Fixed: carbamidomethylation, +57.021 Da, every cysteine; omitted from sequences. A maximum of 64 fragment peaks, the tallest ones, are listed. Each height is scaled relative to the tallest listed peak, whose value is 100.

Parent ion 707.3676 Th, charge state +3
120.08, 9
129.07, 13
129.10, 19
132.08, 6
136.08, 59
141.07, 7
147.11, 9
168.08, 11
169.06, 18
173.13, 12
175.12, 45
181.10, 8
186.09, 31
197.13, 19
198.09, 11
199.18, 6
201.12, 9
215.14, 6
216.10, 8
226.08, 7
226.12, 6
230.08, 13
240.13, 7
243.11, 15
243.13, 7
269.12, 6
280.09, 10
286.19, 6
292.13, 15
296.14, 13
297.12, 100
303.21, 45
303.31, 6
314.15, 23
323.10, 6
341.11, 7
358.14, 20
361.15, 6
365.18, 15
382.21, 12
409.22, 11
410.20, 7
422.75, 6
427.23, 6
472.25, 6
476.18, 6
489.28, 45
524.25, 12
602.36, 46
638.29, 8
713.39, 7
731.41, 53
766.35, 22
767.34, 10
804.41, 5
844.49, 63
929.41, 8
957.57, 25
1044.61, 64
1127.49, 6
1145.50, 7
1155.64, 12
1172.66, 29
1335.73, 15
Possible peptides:
- QGQIDNQYQSLLELGEKR picked at isotope +1 (fairly confident, 90%)
Explained intensity: 82%
Measured neutral mass: 2119.081 Da (M+1 peak)
Order not fixed by the main ion series: Q1-G2, D5-Q7, G15-E16
Interpreted peaks: 175.12 -> y1, 303.21 -> y2, 489.28 -> y4, 602.36 -> y5, 731.41 -> y6, 844.49 -> y7, 422.75 -> y7^2, 957.57 -> y8, 1044.61 -> y9, 1172.66 -> y10, 1335.73 -> y11, 186.09 -> b2, 314.15 -> b3, 427.23 -> b4, 286.19 -> y2-17, 472.25 -> y4-17, 713.39 -> y6-18, 1155.64 -> y10-17, 168.08 -> b2-18, 169.06 -> b2-17, 296.14 -> b3-18, 297.12 -> b3-17, 409.22 -> b4-18, 410.20 -> b4-17, 524.25 -> b5-18, 638.29 -> b6-18, 766.35 -> b7-18, 767.34 -> b7-17, 929.41 -> b8-18, 173.13 -> SL-28 internal, 198.09 -> QS-18 internal, 201.12 -> SL internal, 215.14 -> LE-28 internal, 216.10 -> QS internal, 230.08 -> DN internal, 243.11 -> NQ internal, 243.13 -> LE internal, 292.13 -> QY internal, 358.14 -> DNQ internal, 136.08 -> immonium Y

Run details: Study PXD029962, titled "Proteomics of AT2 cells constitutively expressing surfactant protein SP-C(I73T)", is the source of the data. Taxonomy: Mus musculus. The sample: strain: C57BL/6J; material: isolated lung alveolar type 2 cells; genotype: Sftpc I73T knock-in (I73T/CreERT). Digestion enzyme: trypsin. Acquisition details: instrument Q Exactive HF, fragmentation HCD.